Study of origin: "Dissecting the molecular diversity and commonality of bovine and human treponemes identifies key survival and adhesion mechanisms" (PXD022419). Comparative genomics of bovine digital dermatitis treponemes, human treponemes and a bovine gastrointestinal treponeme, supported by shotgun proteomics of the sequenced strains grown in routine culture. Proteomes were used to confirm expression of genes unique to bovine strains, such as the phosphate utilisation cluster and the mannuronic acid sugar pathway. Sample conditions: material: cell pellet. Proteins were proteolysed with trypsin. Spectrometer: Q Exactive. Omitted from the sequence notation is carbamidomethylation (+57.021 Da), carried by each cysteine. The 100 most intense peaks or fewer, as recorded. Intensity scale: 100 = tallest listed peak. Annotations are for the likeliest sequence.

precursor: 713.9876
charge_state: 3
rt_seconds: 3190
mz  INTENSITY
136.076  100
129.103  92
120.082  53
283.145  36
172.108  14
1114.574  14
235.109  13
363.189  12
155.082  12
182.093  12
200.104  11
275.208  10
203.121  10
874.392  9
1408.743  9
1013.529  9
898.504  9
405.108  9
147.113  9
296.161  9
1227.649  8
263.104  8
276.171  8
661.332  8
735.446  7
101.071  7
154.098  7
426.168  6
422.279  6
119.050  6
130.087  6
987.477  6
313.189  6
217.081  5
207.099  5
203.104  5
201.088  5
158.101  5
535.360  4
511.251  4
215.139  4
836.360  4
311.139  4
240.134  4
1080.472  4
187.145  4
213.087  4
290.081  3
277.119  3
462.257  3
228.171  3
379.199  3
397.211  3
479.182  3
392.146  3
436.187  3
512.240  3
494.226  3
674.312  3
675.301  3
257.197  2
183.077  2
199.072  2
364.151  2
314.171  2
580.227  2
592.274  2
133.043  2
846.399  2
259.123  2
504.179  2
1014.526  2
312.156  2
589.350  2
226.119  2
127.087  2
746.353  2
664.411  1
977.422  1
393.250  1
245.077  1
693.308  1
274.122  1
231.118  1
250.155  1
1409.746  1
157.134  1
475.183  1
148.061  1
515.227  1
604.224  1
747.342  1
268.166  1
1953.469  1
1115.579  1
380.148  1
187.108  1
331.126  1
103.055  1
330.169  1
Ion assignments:
  148.061 y1
  363.189 y3
  462.257 y4
  311.139 b2
  426.168 b3
  217.081 y2-H2O
  283.145 a2
  392.146 int. DFE
  405.108 int. CED
  504.179 int. CEDV
  120.082 F immonium
  133.043 C(cam) immonium
  136.076 Y immonium
Interpretation: YFDFETEKTICEDVKSE
Estimated probability: 90%
Lower-ranked matches: -
PTMs: only the fixed ones; Monoisotopic mass: 2138.9354 Da; Bond coverage: 5 of 16; Protein match: Putative sugar transporter subunit: ATP-binding component of ABC superfamily transporter (ycjV, A0A0B7H0P6); Position in protein: 354-370; Precursor neutral mass: 2138.941 Da
Likely also present: QALTDYAELFKK, 2+, precursor 713.88. Ions: y1 147.113, b2 200.104, y2 275.208, b3 313.189, y3 422.279, y4 535.360, y6 735.446, y7 898.504, y8 1013.529, y9 1114.574